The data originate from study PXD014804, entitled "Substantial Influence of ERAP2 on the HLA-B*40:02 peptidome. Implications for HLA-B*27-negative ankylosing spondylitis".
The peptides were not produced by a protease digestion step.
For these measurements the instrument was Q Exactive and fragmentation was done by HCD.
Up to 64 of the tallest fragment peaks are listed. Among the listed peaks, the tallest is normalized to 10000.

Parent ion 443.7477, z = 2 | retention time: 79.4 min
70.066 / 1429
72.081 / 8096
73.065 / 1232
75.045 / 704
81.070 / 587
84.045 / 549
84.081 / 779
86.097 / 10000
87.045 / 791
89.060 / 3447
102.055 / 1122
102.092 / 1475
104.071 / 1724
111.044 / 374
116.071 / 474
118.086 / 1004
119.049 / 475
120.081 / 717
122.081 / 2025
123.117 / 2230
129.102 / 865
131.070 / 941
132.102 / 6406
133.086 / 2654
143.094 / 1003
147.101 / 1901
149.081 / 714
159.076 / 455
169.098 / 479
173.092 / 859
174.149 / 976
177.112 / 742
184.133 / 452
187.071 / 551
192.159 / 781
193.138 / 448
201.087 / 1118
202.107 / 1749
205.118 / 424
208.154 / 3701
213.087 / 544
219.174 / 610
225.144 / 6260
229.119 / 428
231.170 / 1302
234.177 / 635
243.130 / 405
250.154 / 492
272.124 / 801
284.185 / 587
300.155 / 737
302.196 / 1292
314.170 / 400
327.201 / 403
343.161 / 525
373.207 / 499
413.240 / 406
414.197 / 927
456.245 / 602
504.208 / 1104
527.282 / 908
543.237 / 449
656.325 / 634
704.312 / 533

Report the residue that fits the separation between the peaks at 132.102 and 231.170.
The step is 99.068; valine (V) has residue mass 99.068 and matches it.

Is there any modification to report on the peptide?
No modification to report.

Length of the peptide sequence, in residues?
9 amino acid residues.

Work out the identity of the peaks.
132.102  y1+
231.170  y2+
201.087  b2+
272.124  b3+
343.161  b4+
414.197  b5+
527.282  b6+
656.325  b7+
173.092  a2+
314.170  internal ALE
327.201  internal AAAL
413.240  internal ALEV
72.081  V immonium
84.045  E-H2O immonium
86.097  L/I immonium
102.055  E immonium

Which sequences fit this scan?
AEAAALEVL
P(correct): 0.99